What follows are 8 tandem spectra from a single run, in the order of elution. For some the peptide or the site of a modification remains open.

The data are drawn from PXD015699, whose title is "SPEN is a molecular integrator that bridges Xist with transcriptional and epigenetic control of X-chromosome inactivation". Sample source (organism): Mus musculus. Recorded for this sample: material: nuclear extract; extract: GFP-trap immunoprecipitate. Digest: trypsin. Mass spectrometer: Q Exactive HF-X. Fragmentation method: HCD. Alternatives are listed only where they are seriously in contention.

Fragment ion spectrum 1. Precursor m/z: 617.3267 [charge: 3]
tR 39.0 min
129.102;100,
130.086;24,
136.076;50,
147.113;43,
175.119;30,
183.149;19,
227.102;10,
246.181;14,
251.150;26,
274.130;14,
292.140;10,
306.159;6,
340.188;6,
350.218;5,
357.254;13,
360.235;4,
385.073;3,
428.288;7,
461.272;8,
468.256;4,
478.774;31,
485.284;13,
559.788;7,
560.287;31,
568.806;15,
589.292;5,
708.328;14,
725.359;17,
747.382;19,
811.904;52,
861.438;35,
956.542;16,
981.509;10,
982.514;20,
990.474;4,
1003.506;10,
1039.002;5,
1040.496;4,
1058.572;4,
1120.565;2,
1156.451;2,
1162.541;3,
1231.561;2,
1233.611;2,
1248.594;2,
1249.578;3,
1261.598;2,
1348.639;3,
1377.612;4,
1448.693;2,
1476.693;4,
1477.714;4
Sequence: KVELDEYRENISQVK 0.99
Formula: C80H132N22O28
Precursor error: +0.1 ppm
Intensity explained: 53%
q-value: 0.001
Taxon: Mus musculus
Order taken from the database: L4-E6, Y7-I11, S12-Q13
Assigned peaks: y1-H2O (129.102) | y13++ (811.904) | imm(Y) (136.076) | y1 (147.113) | y14++ (861.438) | y9-NH3++ (560.287) | y1-NH3 (130.086) | y12++ (747.382) | y9++ (568.806) | y2 (246.181) | y4 (461.272) | b3-NH3 (340.188)

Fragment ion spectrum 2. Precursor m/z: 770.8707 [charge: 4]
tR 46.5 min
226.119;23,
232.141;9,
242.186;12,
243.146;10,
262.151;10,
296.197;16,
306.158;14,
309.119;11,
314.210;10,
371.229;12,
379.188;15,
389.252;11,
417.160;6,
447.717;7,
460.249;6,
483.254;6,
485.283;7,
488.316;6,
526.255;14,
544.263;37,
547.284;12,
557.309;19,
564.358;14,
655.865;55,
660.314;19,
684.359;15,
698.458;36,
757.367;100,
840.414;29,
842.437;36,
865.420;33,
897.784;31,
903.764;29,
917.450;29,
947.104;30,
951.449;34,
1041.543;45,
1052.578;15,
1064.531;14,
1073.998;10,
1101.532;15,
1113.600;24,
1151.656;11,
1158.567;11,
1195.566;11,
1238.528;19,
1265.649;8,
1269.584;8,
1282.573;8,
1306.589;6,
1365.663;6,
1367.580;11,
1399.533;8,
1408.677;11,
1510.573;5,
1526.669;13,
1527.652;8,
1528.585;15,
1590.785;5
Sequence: GM[Oxidation]QGPPGPRENQGPAPQGLMIGHPPQEMR 0.80; GMQGPPGPRENQGPAPQGLM[Oxidation]IGHPPQEMR 0.05
Taxon: Mus musculus
Assigned peaks for the first candidate: y6 (757.367) | y8 (951.449) | y24+++ (865.420) | y25+++ (897.784) | GPA internal (226.119) | y5 (660.314) | y6++ (379.188) | y2 (306.158) | y9 (1064.531) | y10 (1195.566) | b9++ (447.717) | y12 (1365.663) | y14 (1590.785)
Likely also present: TAEDEENGFSDLGR, 2+, precursor 770.33. Ions: y2 (232.141) | b4 (417.160) | y4 (460.249) | y5 (547.284) | y11 (1238.528) | y12 (1367.580)

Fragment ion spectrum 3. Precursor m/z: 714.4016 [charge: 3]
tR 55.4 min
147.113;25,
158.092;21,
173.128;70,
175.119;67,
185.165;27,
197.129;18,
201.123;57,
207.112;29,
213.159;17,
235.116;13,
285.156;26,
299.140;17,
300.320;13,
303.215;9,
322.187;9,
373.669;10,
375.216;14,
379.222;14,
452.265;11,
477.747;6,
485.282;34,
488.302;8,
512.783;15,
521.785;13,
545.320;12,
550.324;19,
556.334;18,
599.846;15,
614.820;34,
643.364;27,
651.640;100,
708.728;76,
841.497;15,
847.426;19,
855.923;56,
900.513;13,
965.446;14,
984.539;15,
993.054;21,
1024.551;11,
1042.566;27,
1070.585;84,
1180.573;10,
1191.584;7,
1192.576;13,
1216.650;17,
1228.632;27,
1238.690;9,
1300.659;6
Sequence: RGLSLGSAVNSPVLFSPAGRR 0.90
Formula: C93H157N31O27
Precursor error: -1.7 ppm
Intensity explained: 33%
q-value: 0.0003
Taxon: Mus musculus
Order taken from the database: G2-V9, N10-S11, P12-V13, L14-F15, P17-R20
Assigned peaks: prec-NH3+++ (708.728) | y1 (175.119) | b11 (1042.566) | y6 (643.364) | AVN internal (285.156) | y1-NH3 (158.092) | y20++ (993.054) | y10++ (550.324) | y5 (556.334) | b9 (841.497) | y20-NH3++ (984.539) | b11-H2O++ (512.783) | b11++ (521.785) | y8++ (452.265) | b11-H2O (1024.551) | y6++ (322.187) | b13 (1238.690)

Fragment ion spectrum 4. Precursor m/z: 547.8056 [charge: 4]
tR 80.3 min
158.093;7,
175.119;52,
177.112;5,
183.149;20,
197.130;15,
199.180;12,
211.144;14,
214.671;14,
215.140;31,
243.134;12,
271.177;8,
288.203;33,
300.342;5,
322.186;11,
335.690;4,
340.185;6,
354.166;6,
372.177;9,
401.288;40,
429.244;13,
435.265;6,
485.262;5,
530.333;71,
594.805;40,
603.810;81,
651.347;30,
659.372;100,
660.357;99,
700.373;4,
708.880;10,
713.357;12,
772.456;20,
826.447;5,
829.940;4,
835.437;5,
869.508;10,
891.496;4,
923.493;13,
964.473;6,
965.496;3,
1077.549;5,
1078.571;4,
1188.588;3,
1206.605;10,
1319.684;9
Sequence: EIELLRHEGELPLEELLR 0.99
Formula: C97H162N26O31
Precursor error: +1.5 ppm
Intensity explained: 85%
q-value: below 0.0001
Order taken from the database: E1-I2, L5-H7, E8-E10
Assigned peaks: y5 (659.372) | b11++ (660.357) | b10++ (603.810) | y4 (530.333) | y1 (175.119) | y3 (401.288) | b10-H2O++ (594.805) | y2 (288.203) | a2 (215.140) | b11-H2O++ (651.347) | LP-CO internal (183.149) | y6 (772.456) | LP internal (211.144) | b2 (243.134) | b12++ (708.880) | b10 (1206.605) | y7 (869.508) | b3 (372.177) | b11 (1319.684) | y2-NH3 (271.177) | y1-NH3 (158.093) | y7++ (435.265) | b3-H2O (354.166) | ELP internal (340.185) | b4 (485.262) | b12-NH3++ (700.373) | b7 (891.496) | b14++ (829.940) | b10-H2O (1188.588)

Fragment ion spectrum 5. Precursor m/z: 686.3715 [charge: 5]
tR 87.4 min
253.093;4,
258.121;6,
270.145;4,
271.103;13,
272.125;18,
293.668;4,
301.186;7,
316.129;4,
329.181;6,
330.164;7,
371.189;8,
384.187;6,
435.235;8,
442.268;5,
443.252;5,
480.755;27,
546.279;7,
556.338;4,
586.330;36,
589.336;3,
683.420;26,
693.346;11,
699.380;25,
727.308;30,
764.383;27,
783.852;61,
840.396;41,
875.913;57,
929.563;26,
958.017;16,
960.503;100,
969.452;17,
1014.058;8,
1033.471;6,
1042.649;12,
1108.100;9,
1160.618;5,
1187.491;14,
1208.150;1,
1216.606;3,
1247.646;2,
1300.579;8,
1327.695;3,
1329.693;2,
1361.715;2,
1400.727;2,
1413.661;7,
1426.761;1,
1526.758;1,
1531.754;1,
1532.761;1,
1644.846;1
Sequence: LRETQAINSSLSTLGLVIMALSNKESHVPYR 0.90
Formula: C149H251N43O47S
Precursor error: -2.4 ppm
Intensity explained: 10%
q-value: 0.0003
Order taken from the database: L1-A6, I7-S9, S10-L11, S12-T13, L14-V17, S22-V28, P29-R31
Assigned peaks: b6 (699.380) | y20++ (1108.100) | y6-NH3++ (371.189) | y3 (435.235) | y18++ (1014.058) | y10 (1216.606) | y11 (1329.693) | y12 (1400.727) | y13 isotope (1532.761) | y22++ (1208.150) | y13 (1531.754) | y14 (1644.846)
Likely also present: ASGLLFVPNILAR, 2+, precursor 685.91. Ions: b4 (329.181) | b5 (442.268) | b6 (589.336) | y6 (683.420)

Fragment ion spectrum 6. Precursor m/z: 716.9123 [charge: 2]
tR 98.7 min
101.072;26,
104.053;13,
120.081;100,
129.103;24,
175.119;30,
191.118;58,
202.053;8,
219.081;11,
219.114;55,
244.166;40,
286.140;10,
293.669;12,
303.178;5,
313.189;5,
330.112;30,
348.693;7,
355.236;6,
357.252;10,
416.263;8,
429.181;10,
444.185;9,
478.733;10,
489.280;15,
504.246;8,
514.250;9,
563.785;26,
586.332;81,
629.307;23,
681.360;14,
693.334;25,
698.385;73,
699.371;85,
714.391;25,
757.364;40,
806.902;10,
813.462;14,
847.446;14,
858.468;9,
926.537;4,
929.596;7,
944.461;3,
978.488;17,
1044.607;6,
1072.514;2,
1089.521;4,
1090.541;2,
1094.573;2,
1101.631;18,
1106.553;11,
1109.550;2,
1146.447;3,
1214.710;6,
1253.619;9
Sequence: AFLGDFALQLLPK 0.99
Formula: C70H109N15O17
Precursor error: -1.8 ppm
Intensity explained: 36%
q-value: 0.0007
Taxon: Mus musculus
Order taken from the database: A1-F2, F6-L10, P12-K13
Assigned peaks: imm(F) (120.081) | a2 (191.118) | b2 (219.114) | y2 (244.166) | imm(Q) (101.072) | y1-H2O (129.103) | y10 (1101.631) | y3 (357.252) | LGD internal (286.140) | b5 (504.246) | y8 (929.596) | LQL internal (355.236) | y11 (1214.710) | y9 (1044.607) | ALQ internal (313.189)
Likely also present: GRDDLRQDAVMQQVFQMCNTLLQR, 4+, precursor 717.11. Ions: y1 (175.119) | y2 (303.178) | y3 (416.263) | b4 (444.185) | y7 (847.446) | y8 (978.488) | y9 (1106.553) | y10 (1253.619)

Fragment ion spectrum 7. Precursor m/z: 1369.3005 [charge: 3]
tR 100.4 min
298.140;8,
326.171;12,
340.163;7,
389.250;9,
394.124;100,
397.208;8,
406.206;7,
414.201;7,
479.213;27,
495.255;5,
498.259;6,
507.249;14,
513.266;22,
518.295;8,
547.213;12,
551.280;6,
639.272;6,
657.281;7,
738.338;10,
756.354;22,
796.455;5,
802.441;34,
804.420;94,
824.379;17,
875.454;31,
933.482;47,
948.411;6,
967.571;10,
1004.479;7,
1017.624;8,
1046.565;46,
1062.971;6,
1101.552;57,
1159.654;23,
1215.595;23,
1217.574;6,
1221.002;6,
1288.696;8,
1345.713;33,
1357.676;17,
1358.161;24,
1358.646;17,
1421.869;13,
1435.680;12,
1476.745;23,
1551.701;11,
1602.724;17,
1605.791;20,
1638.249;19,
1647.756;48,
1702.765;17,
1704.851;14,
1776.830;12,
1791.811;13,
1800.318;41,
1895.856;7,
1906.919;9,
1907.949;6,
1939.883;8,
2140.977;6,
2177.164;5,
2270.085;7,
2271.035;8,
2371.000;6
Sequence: YDDIPVEATGNNCPPHIESFSDVEMGEIIMGNIELTR 0.90
Formula: C176H273N45O62S3
Precursor error: +1.0 ppm
Intensity explained: 43%
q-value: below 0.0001
Order taken from the database: Y1-D3, P5-T9, G10-C13, P14-I17, E18-F20, S21-D22, G31-I33, L35-R37
Assigned peaks: b3 (394.124) | y8 (933.482) | y9 (1046.565) | y33++ (1800.318) | y7 (802.441) | y12 (1345.713) | y13 (1476.745) | y10 (1159.654) | y14 (1605.791) | y24++ (1357.676) | y15 (1704.851) | y33-NH3++ (1791.811) | DIP internal (326.171) | y28++ (1551.701) | y17 (1906.919) | y3 (389.250) | PVEA internal (397.208) | y4 (518.295) | y11 (1288.696) | y20 (2270.085) | GNIE internal (414.201) | PVEAT internal (498.259)

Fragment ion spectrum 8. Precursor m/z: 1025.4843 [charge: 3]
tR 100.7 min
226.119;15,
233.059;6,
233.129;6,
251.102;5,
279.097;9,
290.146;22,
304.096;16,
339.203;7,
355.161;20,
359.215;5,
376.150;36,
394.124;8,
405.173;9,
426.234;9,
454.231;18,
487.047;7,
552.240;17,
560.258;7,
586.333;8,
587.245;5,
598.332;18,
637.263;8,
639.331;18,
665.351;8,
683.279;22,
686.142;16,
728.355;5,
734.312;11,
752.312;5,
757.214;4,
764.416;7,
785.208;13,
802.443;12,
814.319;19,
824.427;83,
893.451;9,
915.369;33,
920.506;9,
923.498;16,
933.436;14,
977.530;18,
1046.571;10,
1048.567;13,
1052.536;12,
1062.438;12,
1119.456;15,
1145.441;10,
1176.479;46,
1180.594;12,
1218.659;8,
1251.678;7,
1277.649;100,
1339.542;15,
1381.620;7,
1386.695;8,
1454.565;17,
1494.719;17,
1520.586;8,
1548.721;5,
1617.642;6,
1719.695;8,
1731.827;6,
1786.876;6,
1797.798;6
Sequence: APCQAGDLRDM[Oxidation]ISM[Oxidation]YLPGAEVPEPAAPSR 0.60
Assigned peaks: y13 (1277.649) | y8 (824.427) | PGAE internal (355.161) | PGAEV internal (454.231) | y6 (598.332) | y13++ (639.331) | y9 (923.498) | PGA internal (226.119) | y10 (1052.536) | y12 (1180.594) | LPGA internal (339.203) | b16 (1797.798)